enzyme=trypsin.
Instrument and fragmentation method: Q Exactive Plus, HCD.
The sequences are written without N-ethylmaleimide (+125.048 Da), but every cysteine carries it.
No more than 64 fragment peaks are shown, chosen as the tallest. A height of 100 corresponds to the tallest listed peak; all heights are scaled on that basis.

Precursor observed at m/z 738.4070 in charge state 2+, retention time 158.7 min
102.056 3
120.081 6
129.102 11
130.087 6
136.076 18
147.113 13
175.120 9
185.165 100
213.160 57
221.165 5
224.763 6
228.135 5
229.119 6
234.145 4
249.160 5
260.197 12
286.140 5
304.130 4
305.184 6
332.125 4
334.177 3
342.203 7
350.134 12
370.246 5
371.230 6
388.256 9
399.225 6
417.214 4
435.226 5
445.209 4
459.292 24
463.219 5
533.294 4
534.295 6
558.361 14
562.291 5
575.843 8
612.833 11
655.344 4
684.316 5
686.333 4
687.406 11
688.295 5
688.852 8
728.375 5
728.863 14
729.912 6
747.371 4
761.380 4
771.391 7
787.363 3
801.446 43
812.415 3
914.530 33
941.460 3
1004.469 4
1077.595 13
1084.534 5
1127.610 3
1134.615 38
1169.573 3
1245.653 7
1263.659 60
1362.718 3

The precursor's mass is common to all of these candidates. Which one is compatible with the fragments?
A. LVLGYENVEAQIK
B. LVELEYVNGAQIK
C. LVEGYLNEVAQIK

C.

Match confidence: 99%
Assigned peaks: 102.06 [imm. E] | 129.10 [y1-18] | 130.09 [y1-17] | 136.08 [imm. Y] | 147.11 [y1] | 185.17 [a2] | 213.16 [b2] | 228.14 [internal LN] | 229.12 [internal VE] | 260.20 [y2] | 286.14 [internal VEG] | 332.13 [internal EGY-18] | 334.18 [internal GYL] | 342.20 [b3] | 350.13 [internal EGY] | 370.25 [y3-18] | 371.23 [y3-17] | 388.26 [y3] | 399.23 [b4] | 459.29 [y4] | 463.22 [internal EGYL] | 534.30 [a5] | 558.36 [y5] | 562.29 [b5] | 687.41 [y6] | 801.45 [y7] | 914.53 [y8] | 1077.60 [y9] | 1134.62 [y10] | 1245.65 [y11-18] | 1263.66 [y11] | 1362.72 [y12]